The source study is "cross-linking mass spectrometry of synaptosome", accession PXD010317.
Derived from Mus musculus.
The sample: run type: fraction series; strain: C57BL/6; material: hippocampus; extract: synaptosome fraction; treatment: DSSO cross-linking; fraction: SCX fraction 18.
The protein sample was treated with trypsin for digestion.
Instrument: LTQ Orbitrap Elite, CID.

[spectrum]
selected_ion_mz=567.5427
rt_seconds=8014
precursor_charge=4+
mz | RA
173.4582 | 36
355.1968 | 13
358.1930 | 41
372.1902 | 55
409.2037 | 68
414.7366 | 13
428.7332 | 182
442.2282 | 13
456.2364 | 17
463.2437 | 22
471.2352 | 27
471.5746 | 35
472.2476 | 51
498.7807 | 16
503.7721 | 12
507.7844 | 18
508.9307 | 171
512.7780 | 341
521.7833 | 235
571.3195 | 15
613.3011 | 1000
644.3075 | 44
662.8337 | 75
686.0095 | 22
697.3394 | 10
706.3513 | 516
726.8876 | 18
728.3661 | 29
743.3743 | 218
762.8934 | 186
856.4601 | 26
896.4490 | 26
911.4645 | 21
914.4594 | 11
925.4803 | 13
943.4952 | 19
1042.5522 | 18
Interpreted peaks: 372.1902 (b7(2+)) | 409.2037 (y10(3+)) | 428.7332 (b8(2+)) | 442.2282 (y11(3+)) | 463.2437 (b9-H2O(2+)) | 471.2352 (y12(3+)) | 472.2476 (b9(2+)) | 508.9307 (y13(3+)) | 512.7780 (b10-H2O(2+)) | 521.7833 (b10(2+)) | 613.3011 (y10(2+)) | 644.3075 (b6) | 662.8337 (y11(2+)) | 697.3394 (y12-H2O(2+)) | 706.3513 (y12(2+)) | 743.3743 (b7) | 762.8934 (y13(2+)) | 856.4601 (b8) | 925.4803 (b9-H2O) | 943.4952 (b9) | 1042.5522 (b10)
Rank 1: KPVTDCVISVPSFFTDAERR (prob. 0.90)
Elemental formula: C100H159N27O31S
Calculated mass: 2266.1416 Da
Precursor error: +0.0 ppm
Intensity explained: 91%
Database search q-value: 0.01
Taxon: Mus musculus
Residues whose order the peaks leave open: K1-C6, P11-R20